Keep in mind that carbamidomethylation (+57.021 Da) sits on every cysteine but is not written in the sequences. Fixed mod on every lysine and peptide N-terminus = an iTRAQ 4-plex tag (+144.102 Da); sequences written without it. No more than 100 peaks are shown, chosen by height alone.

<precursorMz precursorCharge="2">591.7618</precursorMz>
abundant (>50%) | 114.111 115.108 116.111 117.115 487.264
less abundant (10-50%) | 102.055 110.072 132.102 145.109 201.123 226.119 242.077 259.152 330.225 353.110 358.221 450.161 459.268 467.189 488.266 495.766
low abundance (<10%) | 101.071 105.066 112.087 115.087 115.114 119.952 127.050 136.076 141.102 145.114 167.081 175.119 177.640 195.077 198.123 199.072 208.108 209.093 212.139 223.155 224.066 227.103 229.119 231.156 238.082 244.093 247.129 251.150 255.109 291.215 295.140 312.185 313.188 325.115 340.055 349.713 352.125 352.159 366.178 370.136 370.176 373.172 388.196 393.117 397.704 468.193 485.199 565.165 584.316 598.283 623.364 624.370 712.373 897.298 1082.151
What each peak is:
| m/z | ion |
|---|---|
| 114.111 | reporter ion |
| 487.264 | b3 |
| 115.108 | reporter ion |
| 116.111 | reporter ion |
| 117.115 | reporter ion |
| 259.152 | b1 |
| 358.221 | b2 |
| 132.102 | y1 |
| 459.268 | a3 |
| 226.119 | internal PQ |
| 488.266 | b3 iso1 |
| 145.109 | whole tag |
| 330.225 | a2 |
| 102.055 | immonium E |
| 598.283 | y6-H3PO4 |
| 115.114 | reporter ion |
| 565.165 | internal PQS[Phospho]GD |
| 584.316 | b4 |
| 247.129 | y2 |
| 101.071 | immonium Q |
| 393.117 | internal PQS[Phospho] |
| 340.055 | internal S[Phospho]GD |
| 373.172 | y4-H3PO4 |
| 231.156 | a1 |
| 712.373 | b5 |
| 229.119 | y2-H2O |
| 227.103 | internal EP |
| 209.093 | internal EP-H2O |
| 198.123 | internal PQ-CO |
Possible sequences:
1) NVEPQS[Phospho]GDL - firm
Theoretical neutral mass: 1181.5087 Da
Intensity explained: 72%
Protein match: Sorting nexin-29 (Snx29, Q9D3S3)

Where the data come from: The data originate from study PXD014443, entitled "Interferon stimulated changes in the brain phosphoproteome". Taxonomy: Mus musculus. Urea/thiourea lysis, reduction/alkylation, trypsin digestion, 4-plex iTRAQ labelling, phosphopeptide enrichment into single, multi and non-phosphorylated pools, offline HILIC fractionation (10 fractions), DDA on Q Exactive Plus. Sample conditions: material: primary astrocytes; extract: singly phosphorylated peptides; fraction: 2. The peptides come from proteins digested with trypsin.